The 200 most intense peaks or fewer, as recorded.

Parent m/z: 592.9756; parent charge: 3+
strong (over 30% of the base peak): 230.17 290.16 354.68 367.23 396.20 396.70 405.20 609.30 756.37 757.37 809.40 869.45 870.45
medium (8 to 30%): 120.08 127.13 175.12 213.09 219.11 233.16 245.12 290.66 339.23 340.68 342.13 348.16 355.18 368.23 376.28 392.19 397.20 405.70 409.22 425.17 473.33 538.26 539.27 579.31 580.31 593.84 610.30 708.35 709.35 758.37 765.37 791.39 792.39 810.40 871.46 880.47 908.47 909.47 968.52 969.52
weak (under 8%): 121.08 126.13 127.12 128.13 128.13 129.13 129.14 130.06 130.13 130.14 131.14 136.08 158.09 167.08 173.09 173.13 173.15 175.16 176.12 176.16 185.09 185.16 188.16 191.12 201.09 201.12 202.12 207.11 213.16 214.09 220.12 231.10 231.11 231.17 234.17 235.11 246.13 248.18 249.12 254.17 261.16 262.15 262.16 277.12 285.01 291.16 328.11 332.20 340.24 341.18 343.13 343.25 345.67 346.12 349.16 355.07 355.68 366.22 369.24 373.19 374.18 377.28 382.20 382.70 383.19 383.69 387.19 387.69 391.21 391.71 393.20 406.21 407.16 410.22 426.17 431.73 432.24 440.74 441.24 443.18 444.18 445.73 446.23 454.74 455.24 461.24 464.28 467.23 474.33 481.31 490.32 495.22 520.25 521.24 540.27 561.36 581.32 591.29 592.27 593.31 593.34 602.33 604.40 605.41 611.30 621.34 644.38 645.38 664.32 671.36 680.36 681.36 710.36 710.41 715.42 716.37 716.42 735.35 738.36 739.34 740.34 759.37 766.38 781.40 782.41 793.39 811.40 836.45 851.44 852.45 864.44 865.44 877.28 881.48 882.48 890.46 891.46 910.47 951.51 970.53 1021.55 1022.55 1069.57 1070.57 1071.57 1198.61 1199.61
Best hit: [TMT6plex]-HPDETVIFAEFSR
Certainty: confident, 99%
Elemental formula: C78[13C]4H122N19[15N]O24; Monoisotopic mass: 1775.9045 Da; Mass error: +0.2 ppm; Bonds covered: 12 of 12; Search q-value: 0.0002; Measured neutral mass: 1775.905 Da
Ions assigned:
- 175.12: y1 +R
- 262.15: y2 +S
- 409.22: y3 +F
- 538.26: y4 +E
- 609.30: y5 +A
- 756.37: y6 +F
- 869.45: y7 +I
- 968.52: y8 +V
- 1069.57: y9 +T
- 1198.61: y10 +E
- 367.23: b1 +[TMT6plex]-H
- 464.28: b2 +P
- 579.31: b3 +D
- 290.16: b3^2
- 708.35: b4 +E
- 354.68: b4^2
- 809.40: b5 +T
- 405.20: b5^2
- 908.47: b6 +V
- 454.74: b6^2
- 1021.55: b7 +I
- 158.09: y1-NH3
- 245.12: y2-NH3
- 391.21: y3-H2O
- 392.19: y3-NH3
- 520.25: y4-H2O
- 521.24: y4-NH3
- 591.29: y5-H2O
- 738.36: y6-H2O
- 739.34: y6-NH3
- 851.44: y7-H2O
- 345.67: b4-H2O^2
- 791.39: b5-H2O
- 396.20: b5-H2O^2
- 890.46: b6-H2O
- 445.73: b6-H2O^2
- 339.23: a1
- 680.36: a4
- 781.40: a5
- 880.47: a6
- 173.09: internal-AE-CO
- 173.13: internal-TV-CO
- 185.09: internal-PD-CO
- 185.16: internal-VI-CO
- 191.12: internal-FA-CO
- 201.09: internal-AE
- 201.12: internal-TV
- 207.11: internal-FS-CO
- 213.09: internal-PD
- 213.16: internal-VI
- 219.11: internal-FA
- 231.10: internal-ET
- 233.16: internal-IF-CO
- 235.11: internal-FS
- 249.12: internal-EF-CO
- 261.16: internal-IF
- 277.12: internal-EF
- 328.11: internal-DET-H2O
- 332.20: internal-IFA
- 342.13: internal-PDE
- 346.12: internal-DET
- 348.16: internal-FAE
- 443.18: internal-PDET
- 461.24: internal-IFAE
- 495.22: internal-FAEF
- 120.08: immonium F
- 230.17: cleaved tag
- 126.13: tag reporter
- 127.12: tag reporter
- 127.13: tag reporter
- 128.13: tag reporter
- 128.13: tag reporter
- 129.13: tag reporter
- 129.14: tag reporter
- 130.13: tag reporter
- 130.14: tag reporter
- 131.14: tag reporter
- 121.08: immonium F iso1
- 176.12: y1 iso1
- 214.09: internal-PD iso1
- 220.12: internal-FA iso1
- 231.17: cleaved tag iso1
- 234.17: internal-IF-CO iso1
- 246.13: y2-NH3 iso1
- 262.16: internal-IF iso1
- 290.66: b3^2 iso1
- 291.16: b3^2 iso2
- 340.24: a1 iso1
- 343.13: internal-PDE iso1
- 349.16: internal-FAE iso1
- 355.18: b4^2 iso1
- 355.68: b4^2 iso2
- 368.23: b1 iso1
- 369.24: b1 iso2
- 393.20: y3-NH3 iso1
- 396.70: b5-H2O^2 iso1
- 397.20: b5-H2O^2 iso2
- 405.70: b5^2 iso1
- 406.21: b5^2 iso2
- 410.22: y3 iso1
- 444.18: internal-PDET iso1
- 446.23: b6-H2O^2 iso1
- 455.24: b6^2 iso1
- 539.27: y4 iso1
- 540.27: y4 iso2
- 580.31: b3 iso1
- 581.32: b3 iso2
- 610.30: y5 iso1
- 611.30: y5 iso2
- 681.36: a4 iso1
- 709.35: b4 iso1
- 710.36: b4 iso2
- 740.34: y6-NH3 iso1
- 757.37: y6 iso1
- 758.37: y6 iso2
- 759.37: y6 iso3
- 782.41: a5 iso1
- 792.39: b5-H2O iso1
- 793.39: b5-H2O iso2
- 810.40: b5 iso1
- 811.40: b5 iso2
- 852.45: y7-H2O iso1
- 870.45: y7 iso1
- 871.46: y7 iso2
- 881.48: a6 iso1
- 882.48: a6 iso2
- 891.46: b6-H2O iso1
- 909.47: b6 iso1
- 910.47: b6 iso2
- 969.52: y8 iso1
- 970.53: y8 iso2
- 1022.55: b7 iso1
- 1199.61: y10 iso1

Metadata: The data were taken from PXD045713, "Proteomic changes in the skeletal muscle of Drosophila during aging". Source organism: Drosophila melanogaster. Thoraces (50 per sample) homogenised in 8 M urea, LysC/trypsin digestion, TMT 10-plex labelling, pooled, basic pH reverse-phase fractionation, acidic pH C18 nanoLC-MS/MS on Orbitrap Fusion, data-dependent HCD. Experimental condition: run type: fraction series; strain: w1118; material: thorax (skeletal muscle), male; mixed conditions: age 1 week and 8 weeks; fraction: 12. Enzyme: trypsin. Spectra were recorded on Orbitrap Fusion using HCD fragmentation.